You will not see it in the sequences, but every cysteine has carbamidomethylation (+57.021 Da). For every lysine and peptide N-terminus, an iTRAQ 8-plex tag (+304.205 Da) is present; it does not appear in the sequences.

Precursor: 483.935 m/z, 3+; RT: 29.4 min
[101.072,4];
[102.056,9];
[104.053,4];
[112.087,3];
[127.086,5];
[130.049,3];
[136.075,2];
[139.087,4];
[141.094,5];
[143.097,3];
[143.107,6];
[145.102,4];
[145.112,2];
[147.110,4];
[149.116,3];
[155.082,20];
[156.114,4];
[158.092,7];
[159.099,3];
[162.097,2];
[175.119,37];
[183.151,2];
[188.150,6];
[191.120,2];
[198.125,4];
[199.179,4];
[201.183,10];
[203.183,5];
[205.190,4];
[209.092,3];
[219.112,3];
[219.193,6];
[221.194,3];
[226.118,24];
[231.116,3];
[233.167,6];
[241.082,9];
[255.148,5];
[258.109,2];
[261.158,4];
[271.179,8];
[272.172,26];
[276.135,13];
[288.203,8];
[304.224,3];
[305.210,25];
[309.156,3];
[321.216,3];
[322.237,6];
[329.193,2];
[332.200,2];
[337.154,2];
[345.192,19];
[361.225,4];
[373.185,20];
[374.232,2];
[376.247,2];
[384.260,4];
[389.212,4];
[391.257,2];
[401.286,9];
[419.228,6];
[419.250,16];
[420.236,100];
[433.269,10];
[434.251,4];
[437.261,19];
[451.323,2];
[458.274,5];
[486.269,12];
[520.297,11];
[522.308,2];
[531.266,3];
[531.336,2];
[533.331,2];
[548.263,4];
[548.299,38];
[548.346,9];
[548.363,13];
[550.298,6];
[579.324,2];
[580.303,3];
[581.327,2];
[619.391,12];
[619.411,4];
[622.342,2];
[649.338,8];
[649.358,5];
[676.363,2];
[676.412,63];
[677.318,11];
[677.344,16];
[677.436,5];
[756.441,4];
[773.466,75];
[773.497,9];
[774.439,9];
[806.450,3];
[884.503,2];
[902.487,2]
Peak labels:
  175.119 y1+
  288.203 y2+
  401.286 y3+
  619.391 y5+
  676.412 y6+
  773.466 y7+
  420.236 b1+
  548.299 b2+
  677.344 b3+
  158.092 y1-NH3+
  271.179 y2-NH3+
  384.260 y3-NH3+
  756.441 y7-NH3+
  884.503 y8-H2O+
  531.266 b2-NH3+
  520.297 a2+
  649.338 a3+
  127.086 int PG-CO
  155.082 int PG
  219.112 int AF
  226.118 int PGA
  258.109 int QE
  261.158 int FI
  276.135 int GAF
  373.185 int PGAF
  486.269 int PGAFI
  101.072 imm. Q
  102.056 imm. E
  112.087 imm. R-NH3
  305.210 tag ion
Putative IDs:
  DQEPGAFIIR (prob. 99%)
Formula: C58[13C]7H104N17[15N]O19
Explained intensity: 60%
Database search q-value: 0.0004
Species: Felis catus
Neutral mass: 1448.783 Da
Stretches of unproven order: A6-F7

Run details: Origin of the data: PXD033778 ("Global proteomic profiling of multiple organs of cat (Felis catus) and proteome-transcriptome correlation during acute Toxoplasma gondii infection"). Derived from Felis catus. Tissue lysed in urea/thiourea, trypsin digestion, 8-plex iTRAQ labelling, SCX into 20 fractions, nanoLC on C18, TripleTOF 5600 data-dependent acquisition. Recorded for this sample: time: 7 days post-infection. The proteins were cleaved with trypsin. Spectra were acquired on TripleTOF 5600.